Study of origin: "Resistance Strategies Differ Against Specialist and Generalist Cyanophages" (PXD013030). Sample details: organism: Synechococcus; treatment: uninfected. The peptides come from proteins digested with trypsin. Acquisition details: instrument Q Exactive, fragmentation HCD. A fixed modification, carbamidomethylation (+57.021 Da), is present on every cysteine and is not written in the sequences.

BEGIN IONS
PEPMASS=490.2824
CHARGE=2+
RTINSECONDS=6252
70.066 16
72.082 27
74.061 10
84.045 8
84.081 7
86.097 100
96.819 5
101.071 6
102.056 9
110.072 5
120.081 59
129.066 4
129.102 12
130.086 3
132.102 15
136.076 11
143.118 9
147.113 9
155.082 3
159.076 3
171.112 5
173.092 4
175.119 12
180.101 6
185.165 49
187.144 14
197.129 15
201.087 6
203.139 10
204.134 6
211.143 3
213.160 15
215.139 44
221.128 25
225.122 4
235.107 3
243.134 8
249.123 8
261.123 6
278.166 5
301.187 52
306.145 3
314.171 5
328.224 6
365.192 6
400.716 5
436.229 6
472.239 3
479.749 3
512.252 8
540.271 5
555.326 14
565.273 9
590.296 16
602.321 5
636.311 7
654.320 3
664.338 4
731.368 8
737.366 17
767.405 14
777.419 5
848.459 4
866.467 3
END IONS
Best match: LVINHAEAL
Match confidence: 99%
Modified residues: none
Monoisotopic mass: 978.5498 Da
Backbone bonds with an ion: 6 of 8
Fragment matches: 72.082 -> immonium V, 84.045 -> immonium E-H2O, 86.097 -> immonium L/I, 102.056 -> immonium E, 110.072 -> immonium H, 132.102 -> y1+, 185.165 -> a2+, 203.139 -> y2+, 213.160 -> b2+, 314.171 -> y3-H2O+, 365.192 -> internal INH, 436.229 -> internal INHA, 540.271 -> y5+, 636.311 -> y6-H2O+, 654.320 -> y6+, 767.405 -> y7+, 777.419 -> b7+, 848.459 -> b8+, 866.467 -> y8+